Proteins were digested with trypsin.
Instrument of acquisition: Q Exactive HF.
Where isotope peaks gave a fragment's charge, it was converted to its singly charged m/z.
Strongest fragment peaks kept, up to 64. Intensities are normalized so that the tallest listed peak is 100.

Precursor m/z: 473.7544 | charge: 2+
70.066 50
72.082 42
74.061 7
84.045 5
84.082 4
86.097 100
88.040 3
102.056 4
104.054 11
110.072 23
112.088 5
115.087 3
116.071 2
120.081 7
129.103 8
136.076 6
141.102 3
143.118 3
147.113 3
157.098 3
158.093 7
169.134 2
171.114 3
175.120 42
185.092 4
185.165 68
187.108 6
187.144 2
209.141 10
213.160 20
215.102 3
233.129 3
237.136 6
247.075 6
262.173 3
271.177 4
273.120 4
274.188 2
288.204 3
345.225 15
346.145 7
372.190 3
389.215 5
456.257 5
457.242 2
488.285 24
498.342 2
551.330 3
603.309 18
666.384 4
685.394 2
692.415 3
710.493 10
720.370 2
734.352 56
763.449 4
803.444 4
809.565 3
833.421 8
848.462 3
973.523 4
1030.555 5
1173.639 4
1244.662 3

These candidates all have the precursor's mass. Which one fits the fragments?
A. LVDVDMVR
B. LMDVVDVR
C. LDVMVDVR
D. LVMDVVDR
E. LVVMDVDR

Candidate D.

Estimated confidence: confident
Explained peaks: immonium V at 72.082, immonium L/I at 86.097, immonium D at 88.040, immonium M at 104.054, immonium R-NH3 at 112.088, y1-NH3+ at 158.093, y1+ at 175.120, a2+ at 185.165, internal-DV-CO at 187.108, b2+ at 213.160, internal-DV at 215.102, internal-MD at 247.075, y2-NH3+ at 273.120, internal-VMD at 346.145, y3-NH3+ at 372.190, y3+ at 389.215, y4+ at 488.285, y5+ at 603.309, y6+ at 734.352, y7+ at 833.421